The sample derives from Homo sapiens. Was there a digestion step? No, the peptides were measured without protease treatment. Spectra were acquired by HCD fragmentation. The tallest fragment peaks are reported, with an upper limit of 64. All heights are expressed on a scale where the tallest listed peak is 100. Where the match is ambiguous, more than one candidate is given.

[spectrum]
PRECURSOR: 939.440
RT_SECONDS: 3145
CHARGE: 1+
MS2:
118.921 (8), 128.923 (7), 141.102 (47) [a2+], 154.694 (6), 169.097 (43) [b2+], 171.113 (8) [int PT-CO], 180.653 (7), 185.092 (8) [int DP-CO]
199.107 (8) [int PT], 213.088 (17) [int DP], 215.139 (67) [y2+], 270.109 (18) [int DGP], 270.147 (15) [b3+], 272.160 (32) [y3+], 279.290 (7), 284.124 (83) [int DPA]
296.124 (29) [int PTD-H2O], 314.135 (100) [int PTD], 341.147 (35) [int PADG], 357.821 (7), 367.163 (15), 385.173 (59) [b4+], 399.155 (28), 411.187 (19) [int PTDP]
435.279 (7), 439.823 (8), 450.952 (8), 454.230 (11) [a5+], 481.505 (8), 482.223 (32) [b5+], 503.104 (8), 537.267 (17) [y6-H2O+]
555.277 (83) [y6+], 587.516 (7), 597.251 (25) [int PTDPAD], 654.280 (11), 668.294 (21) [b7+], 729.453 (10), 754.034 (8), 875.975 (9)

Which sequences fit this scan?
APTDPADGPV (confident)